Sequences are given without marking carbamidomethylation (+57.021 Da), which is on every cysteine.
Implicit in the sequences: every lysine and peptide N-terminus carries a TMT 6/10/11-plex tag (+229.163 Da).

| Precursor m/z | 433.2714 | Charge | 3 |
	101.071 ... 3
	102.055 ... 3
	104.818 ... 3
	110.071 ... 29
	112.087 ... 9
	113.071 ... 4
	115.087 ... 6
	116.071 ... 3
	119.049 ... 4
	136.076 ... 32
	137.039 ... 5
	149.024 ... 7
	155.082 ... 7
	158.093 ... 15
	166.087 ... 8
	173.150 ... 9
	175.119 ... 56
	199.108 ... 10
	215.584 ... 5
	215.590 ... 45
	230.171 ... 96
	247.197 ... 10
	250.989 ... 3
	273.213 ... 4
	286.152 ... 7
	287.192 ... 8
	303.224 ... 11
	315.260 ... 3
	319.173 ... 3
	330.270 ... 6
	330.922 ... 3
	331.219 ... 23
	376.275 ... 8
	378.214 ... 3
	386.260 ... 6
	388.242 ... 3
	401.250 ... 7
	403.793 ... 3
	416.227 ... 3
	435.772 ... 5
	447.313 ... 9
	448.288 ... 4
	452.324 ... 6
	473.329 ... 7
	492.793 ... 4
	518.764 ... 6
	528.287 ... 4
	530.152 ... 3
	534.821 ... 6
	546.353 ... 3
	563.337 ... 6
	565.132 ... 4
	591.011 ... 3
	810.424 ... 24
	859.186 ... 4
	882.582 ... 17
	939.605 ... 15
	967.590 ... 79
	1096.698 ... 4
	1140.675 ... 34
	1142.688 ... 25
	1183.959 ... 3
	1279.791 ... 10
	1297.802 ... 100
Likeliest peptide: TPPKGPSR (very likely)
Modifications: only the fixed ones; Molecular formula: C52[13C]8H102N14[15N]2O15; Matched intensity: 50%; Protein match: Microtubule-associated tumor suppressor 1 (MTUS1, Q9ULD2); Measured neutral mass: 1296.792 Da
Explained peaks: 175.12 is y1 +R; 416.23 is y4 +GPS; 435.77 is y6++ +PK; 967.59 is y7 +P; 331.22 is b1 +T; 882.58 is b4 +PPK; 939.61 is b5 +G; 158.09 is y1-NH3; 303.22 is a1; 1297.80 is p; 112.09 is immonium R-NH3; 230.17 is cleaved tag

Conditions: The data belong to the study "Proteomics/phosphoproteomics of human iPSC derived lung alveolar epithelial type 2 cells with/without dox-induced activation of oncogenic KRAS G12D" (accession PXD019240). Sample from Homo sapiens. Sample conditions: strain: iPSC line with NKX2-1 GFP and SFTPC tdTomato reporters; material: iPSC-derived alveolar epithelial type 2 cells; genotype: doxycycline-inducible KRAS G12D in AAVS1; extract: whole proteome; tmt mix: doxycycline vs vehicle. Digestion protease: trypsin. The experiment used Q Exactive HF-X as its mass spectrometer. Fragment peaks have been charge-reduced to 1+ wherever their charge could be determined.